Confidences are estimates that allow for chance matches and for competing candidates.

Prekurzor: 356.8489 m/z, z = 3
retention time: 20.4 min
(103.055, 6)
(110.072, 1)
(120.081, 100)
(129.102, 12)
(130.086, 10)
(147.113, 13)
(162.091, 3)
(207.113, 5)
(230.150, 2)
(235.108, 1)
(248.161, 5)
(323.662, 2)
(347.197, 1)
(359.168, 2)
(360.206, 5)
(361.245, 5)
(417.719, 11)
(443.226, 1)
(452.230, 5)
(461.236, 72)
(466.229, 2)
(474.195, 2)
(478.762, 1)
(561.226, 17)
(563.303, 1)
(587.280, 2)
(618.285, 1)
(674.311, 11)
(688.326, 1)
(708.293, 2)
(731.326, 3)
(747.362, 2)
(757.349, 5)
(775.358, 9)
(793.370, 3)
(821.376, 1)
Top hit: FSDRSDLTK, 99%
Monoisotopic mass: 1067.5247 Da
Share of listed intensity explained: 78%
Protein match: Zinc finger protein 672 (ZNF672, Q499Z4)
Neutral mass: 1067.525 Da
Matched peaks: 147.11 y1 | 248.16 y2 | 361.25 y3 | 563.30 y5 | 360.21 y6^2 | 417.72 y7^2 | 461.24 y8^2 | 235.11 b2 | 708.29 b6 | 821.38 b7 | 129.10 y1-H2O | 130.09 y1-NH3 | 230.15 y2-H2O | 452.23 y8-H2O^2 | 207.11 a2 | 359.17 int SDR | 474.20 int DRSD | 120.08 Imm-F

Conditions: The specimen is from Homo sapiens. Sample conditions: strain: U2OS; material: cells; method: Q Exactive HF; fraction: F1. Cleaved with trypsin. Acquired with HCD fragmentation.